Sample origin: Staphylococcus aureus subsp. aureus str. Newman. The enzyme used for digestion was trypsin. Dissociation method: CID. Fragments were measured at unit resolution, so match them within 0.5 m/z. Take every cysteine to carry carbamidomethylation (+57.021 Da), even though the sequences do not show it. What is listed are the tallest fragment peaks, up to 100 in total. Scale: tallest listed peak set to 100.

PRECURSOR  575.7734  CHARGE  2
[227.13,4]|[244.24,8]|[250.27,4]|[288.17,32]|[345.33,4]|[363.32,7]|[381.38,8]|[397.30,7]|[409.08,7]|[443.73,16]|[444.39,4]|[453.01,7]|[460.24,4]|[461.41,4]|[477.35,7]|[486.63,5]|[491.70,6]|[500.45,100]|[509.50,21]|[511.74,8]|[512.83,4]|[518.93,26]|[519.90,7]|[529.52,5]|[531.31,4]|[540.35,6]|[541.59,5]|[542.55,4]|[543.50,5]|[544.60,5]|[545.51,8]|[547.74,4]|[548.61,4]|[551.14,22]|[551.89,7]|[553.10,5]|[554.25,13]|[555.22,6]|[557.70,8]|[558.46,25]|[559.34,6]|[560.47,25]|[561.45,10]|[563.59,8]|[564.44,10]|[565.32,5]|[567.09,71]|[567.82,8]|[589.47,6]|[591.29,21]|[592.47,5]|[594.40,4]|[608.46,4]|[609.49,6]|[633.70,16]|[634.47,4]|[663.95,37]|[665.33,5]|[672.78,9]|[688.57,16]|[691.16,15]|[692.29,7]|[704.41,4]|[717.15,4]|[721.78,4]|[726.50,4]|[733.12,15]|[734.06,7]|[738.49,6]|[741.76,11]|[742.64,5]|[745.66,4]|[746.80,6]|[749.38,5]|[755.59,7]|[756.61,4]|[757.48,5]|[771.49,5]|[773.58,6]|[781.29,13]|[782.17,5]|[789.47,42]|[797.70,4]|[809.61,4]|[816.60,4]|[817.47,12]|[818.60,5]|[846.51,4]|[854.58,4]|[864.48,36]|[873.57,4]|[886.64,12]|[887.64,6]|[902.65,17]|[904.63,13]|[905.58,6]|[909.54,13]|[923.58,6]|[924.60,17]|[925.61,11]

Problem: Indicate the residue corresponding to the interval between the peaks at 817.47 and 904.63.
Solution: Here the gap is 87.16, a match for serine (S) with its residue mass of 87.03.

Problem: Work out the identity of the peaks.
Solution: 560.47 = y5; 477.35 = b3 +R(+10)FY; 688.57 = b5 +NP; 817.47 = b6 +E; 904.63 = b7 +S; 509.50 = b8²⁺ +L; 886.64 = b7-H2O; 567.09 = precursor-H2O²⁺; 561.45 = y5 13C; 818.60 = b6 13C; 905.58 = b7 13C

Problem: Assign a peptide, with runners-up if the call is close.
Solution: R(+10)FYNPESLD (fairly high, 95%)

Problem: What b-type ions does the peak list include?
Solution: b3, b5, b6, b7 and b8.

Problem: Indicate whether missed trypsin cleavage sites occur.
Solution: None.